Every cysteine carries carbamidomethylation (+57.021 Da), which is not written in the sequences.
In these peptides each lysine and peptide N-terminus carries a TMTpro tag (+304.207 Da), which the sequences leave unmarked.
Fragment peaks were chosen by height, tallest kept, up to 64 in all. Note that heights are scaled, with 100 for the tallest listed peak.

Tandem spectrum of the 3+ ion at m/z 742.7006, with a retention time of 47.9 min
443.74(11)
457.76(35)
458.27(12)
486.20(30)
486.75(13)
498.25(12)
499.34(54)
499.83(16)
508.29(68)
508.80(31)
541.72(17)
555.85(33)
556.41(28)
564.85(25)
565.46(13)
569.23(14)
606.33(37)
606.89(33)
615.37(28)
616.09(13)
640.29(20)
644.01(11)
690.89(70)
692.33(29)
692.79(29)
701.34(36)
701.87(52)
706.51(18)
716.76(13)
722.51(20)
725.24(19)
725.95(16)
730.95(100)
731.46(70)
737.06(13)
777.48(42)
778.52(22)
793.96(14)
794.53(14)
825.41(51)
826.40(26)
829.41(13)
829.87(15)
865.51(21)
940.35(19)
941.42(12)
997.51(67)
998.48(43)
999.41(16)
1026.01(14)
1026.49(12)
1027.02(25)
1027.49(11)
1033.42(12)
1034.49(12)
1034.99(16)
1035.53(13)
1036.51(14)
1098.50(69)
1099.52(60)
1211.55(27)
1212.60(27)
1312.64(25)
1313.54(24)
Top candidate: VTSNAHTLTGDGQAACYR (prob. 99%)
Modified residues: only the fixed ones | Chemical formula: C86[13C]7H149N27[15N]2O32S | Calculated mass: 2225.0820 Da | Cleavages seen: 12 of 17 | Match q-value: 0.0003 | Precursor neutral mass: 2225.080 Da | Order taken from the database: V1-N4, G12-Q13, C16-Y17
What each peak is:
443.74(11) (unknown)
457.76(35) (b6(2+))
458.27(12) (unknown)
486.20(30) (unknown)
486.75(13) (unknown)
498.25(12) (y3)
499.34(54) (y9(2+))
499.83(16) (unknown)
508.29(68) (unknown)
508.80(31) (unknown)
541.72(17) (unknown)
555.85(33) (unknown)
556.41(28) (unknown)
564.85(25) (b8(2+))
565.46(13) (unknown)
569.23(14) (y4)
606.33(37) (y11(2+))
606.89(33) (unknown)
615.37(28) (b9(2+))
616.09(13) (unknown)
640.29(20) (y5)
644.01(11) (b10(2+))
690.89(70) (unknown)
692.33(29) (unknown)
692.79(29) (unknown)
701.34(36) (unknown)
701.87(52) (b11(2+))
706.51(18) (b4)
716.76(13) (unknown)
722.51(20) (unknown)
725.24(19) (y13(2+))
725.95(16) (unknown)
730.95(100) (unknown)
731.46(70) (unknown)
737.06(13) (parent-18(3+))
777.48(42) (b5)
778.52(22) (b5 M+1)
793.96(14) (b13(2+))
794.53(14) (unknown)
825.41(51) (y7)
826.40(26) (y7 M+1)
829.41(13) (b14(2+))
829.87(15) (unknown)
865.51(21) (unknown)
940.35(19) (y8)
941.42(12) (y8 M+1)
997.51(67) (y9)
998.48(43) (y9 M+1)
999.41(16) (unknown)
1026.01(14) (unknown)
1026.49(12) (b17(2+))
1027.02(25) (unknown)
1027.49(11) (unknown)
1033.42(12) (unknown)
1034.49(12) (unknown)
1034.99(16) (unknown)
1035.53(13) (unknown)
1036.51(14) (unknown)
1098.50(69) (y10)
1099.52(60) (y10 M+1)
1211.55(27) (y11)
1212.60(27) (unknown)
1312.64(25) (y12)
1313.54(24) (y12 M+1)

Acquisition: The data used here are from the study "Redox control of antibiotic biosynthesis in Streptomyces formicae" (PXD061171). Source organism: Streptomyces formicae. Conditions of this sample: material: whole-cell biomass; medium: SFM agar; time: 5 days growth. Digest: trypsin. How were the spectra acquired? On Orbitrap Eclipse, using CID. The fragment scans are low resolution (about ±0.5 m/z).